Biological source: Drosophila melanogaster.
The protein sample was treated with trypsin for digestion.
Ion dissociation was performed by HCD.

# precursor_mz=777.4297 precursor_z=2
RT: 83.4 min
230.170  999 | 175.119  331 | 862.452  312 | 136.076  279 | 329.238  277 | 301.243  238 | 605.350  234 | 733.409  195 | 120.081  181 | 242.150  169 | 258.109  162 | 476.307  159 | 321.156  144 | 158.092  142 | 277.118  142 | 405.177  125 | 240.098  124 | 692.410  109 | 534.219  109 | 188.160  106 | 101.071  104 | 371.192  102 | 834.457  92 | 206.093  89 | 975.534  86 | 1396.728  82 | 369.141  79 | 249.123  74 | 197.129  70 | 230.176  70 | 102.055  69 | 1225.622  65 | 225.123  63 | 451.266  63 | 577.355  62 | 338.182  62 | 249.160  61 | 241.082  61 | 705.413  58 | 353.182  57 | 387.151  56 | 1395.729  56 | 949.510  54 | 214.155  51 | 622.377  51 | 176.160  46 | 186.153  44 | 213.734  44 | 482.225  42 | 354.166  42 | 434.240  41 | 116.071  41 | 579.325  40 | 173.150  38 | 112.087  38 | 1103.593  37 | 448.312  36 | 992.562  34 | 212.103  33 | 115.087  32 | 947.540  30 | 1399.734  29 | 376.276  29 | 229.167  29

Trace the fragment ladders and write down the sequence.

Since the precursor at m/z 777.4297 has charge 2+, its neutral mass is 1552.845 Da.

Take water plus a proton (19.018) as the start and read the y series from the C-terminus:
y1 175.119: +156.101 = R
y2 338.182: +163.063 = Y
y3 451.266: +113.084 = L/I
y4 579.325: +128.059 = Q
y5 692.410: +113.085 = L/I
y7 949.510: +257.100 = a mass that would fit A + W, or C(+57.02) + P, or E + Q
y9 1225.622: +276.112 = a mass that would fit E + F
MH+ minus the last y ion: 328.23 = V with the terminal +229.16

Beginning at a proton (1.007), read the b ions from the N-terminus:
b1 329.238: +328.231 = V with the terminal +229.16
b2 476.307: +147.069 = F
b3 605.350: +129.043 = E
b4 733.409: +128.059 = Q
b5 862.452: +129.043 = E
b6 975.534: +113.082 = L/I
b7 1103.593: +128.059 = Q
How far from the last b ion to MH+ minus water? 432.25 = a gap that this step does not resolve

It matches [+229.1629]-VFEQELQLYR, which is 1552.845 Da by calculation. Telling L from I takes more than these masses.

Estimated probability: 99%
Fragment annotation: imm Q (101.07) | imm E (102.06) | imm R-17 (112.09) | imm F (120.08) | imm Y (136.08) | y1-17 (158.09) | y1 (175.12) | internal LQ-28 (214.16) | whole tag (230.17) | internal EQ-18 (240.10) | internal LQ (242.15) | internal FE-28 (249.12) | internal EQ (258.11) | internal FE (277.12) | a1 (301.24) | y2-17 (321.16) | b1 (329.24) | y2 (338.18) | internal QEL-18 (353.18) | internal EQE-18 (369.14) | internal QEL (371.19) | internal EQE (387.15) | internal FEQ (405.18) | y3-17 (434.24) | a2 (448.31) | y3 (451.27) | b2 (476.31) | internal FEQE (534.22) | a3 (577.36) | y4 (579.33) | b3 (605.35) | y5 (692.41) | a4 (705.41) | b4 (733.41) | a5 (834.46) | b5 (862.45) | a6 (947.54) | y7 (949.51) | b6 (975.53) | b7 (1103.59) | y9 (1225.62)